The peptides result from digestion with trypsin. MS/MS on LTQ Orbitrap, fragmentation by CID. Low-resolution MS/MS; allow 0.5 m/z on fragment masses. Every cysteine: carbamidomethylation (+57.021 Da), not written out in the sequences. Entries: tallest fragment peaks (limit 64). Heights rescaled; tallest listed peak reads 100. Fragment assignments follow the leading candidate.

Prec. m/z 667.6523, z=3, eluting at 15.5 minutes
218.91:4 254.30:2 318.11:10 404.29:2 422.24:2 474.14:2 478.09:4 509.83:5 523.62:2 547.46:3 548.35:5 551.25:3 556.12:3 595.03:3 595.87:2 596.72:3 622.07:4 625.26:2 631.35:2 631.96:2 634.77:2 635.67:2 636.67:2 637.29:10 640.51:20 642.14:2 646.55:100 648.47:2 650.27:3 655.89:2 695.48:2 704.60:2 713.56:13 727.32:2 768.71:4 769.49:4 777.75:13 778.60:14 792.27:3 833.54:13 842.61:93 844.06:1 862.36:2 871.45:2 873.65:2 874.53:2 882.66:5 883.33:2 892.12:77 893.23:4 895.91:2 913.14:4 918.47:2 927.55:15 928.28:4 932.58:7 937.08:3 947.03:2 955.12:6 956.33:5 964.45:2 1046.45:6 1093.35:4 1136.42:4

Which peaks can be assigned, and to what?
218.91 -> b2, 318.11 -> b3, 548.35 -> y4, 713.56 -> y12(2+), 727.32 -> b13(2+), 777.75 -> y13(2+), 792.27 -> y6, 833.54 -> y14-18(2+), 842.61 -> y14(2+), 892.12 -> y15(2+), 927.55 -> y16(2+), 1046.45 -> b10

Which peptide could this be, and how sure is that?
{"M(+15.99)AVEETGRGVYEDKCIK": "high, 99%"}